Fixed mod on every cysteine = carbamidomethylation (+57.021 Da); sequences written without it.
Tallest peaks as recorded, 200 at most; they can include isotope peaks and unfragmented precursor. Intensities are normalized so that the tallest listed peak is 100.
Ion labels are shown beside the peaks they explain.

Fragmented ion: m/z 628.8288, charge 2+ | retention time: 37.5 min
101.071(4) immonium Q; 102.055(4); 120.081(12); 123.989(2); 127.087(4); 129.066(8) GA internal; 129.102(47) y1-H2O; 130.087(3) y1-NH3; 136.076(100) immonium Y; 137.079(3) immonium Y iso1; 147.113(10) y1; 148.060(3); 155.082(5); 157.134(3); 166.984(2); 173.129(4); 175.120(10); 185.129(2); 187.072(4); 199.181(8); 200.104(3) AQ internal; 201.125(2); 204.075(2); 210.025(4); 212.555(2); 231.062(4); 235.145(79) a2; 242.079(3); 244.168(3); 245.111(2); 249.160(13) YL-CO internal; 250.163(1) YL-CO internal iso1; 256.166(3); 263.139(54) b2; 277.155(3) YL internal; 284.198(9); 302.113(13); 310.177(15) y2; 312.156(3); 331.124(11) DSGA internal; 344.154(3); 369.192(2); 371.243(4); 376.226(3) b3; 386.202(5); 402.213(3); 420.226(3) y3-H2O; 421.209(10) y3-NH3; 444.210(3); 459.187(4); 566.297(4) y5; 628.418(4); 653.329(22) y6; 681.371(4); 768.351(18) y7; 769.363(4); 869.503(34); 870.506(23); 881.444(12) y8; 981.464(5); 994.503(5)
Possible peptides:
#1 VYLIDSGAQYK (0.99)
Mods: none
Intensity explained: 66%
Backbone bonds with an ion: 7 of 10
Protein match: Xaa-Pro aminopeptidase 1 (Xpnpep1, Q6P1B1)
Position in protein: 411-421
Organism: Mus musculus
Neutral mass: 1255.643 Da
Cleavage: one end was not made by the enzyme

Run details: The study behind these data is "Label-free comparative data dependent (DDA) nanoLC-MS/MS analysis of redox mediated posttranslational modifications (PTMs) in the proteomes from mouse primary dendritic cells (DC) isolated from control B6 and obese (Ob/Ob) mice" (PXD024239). The material is from Mus musculus. The proteins were cleaved with trypsin. The mass spectrometer was Q Exactive HF.